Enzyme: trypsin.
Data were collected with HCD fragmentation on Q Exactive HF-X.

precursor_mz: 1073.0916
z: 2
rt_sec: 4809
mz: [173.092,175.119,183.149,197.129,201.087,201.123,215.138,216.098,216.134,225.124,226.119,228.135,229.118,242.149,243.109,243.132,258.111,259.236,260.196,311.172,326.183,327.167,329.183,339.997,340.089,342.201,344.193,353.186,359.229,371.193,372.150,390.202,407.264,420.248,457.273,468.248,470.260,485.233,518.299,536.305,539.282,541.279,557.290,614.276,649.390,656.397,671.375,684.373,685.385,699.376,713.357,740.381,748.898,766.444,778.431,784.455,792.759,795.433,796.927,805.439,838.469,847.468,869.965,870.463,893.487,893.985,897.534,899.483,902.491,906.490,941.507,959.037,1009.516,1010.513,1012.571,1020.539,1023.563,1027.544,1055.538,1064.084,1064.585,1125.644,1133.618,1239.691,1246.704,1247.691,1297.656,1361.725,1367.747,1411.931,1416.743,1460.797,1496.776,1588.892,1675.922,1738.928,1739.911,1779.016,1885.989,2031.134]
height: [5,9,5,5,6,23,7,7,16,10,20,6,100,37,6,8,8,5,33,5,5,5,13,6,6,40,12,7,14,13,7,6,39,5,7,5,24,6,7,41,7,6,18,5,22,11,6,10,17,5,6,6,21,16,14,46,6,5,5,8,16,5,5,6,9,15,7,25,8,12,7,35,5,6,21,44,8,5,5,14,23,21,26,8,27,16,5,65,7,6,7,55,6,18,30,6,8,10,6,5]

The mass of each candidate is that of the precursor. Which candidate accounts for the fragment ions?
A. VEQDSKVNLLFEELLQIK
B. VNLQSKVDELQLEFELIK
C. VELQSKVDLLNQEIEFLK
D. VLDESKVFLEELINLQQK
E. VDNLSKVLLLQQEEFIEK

Selected: C, VELQSKVDLLNQEIEFLK.

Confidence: 99%
Annotation: a2 201.123 | internal EL-28 215.138 | internal QS 216.098 | internal SK 216.134 | internal EL-18 225.124 | internal LN 228.135 | b2 229.118 | internal LQ 242.149 | internal NQ 243.109 | internal EL 243.132 | y2 260.196 | internal LQS-18 311.172 | internal QSK-18 326.183 | internal LQS 329.183 | b3 342.201 | internal QSK 344.193 | internal ELQ 371.193 | internal NQE 372.150 | internal IEF 390.202 | y3 407.264 | internal LQSK 457.273 | b4 470.260 | internal LNQE 485.233 | y4-18 518.299 | y4 536.305 | b5-18 539.282 | b5 557.290 | y5 649.390 | b12(2+) 684.373 | b6 685.385 | b13-17(2+) 740.381 | b13(2+) 748.898 | b7-18 766.444 | y6 778.431 | b7 784.455 | b14-17(2+) 796.927 | b14(2+) 805.439 | y14(2+) 838.469 | b15(2+) 869.965 | b15(2+) 13C 870.463 | y15-18(2+) 893.487 | y15-17(2+) 893.985 | b8 899.483 | y15(2+) 902.491 | y7 906.490 | y16(2+) 959.037 | b9 1012.571 | y8 1020.539 | y17(2+) 1023.563 | precursor-18(2+) 1064.084 | precursor-17(2+) 1064.585 | b10 1125.644 | y9 1133.618 | b11 1239.691 | y10 1246.704 | y11 1361.725 | b12 1367.747 | y12 1460.797 | b13 1496.776 | y13 1588.892 | y14 1675.922 | b15 1738.928 | b16 1885.989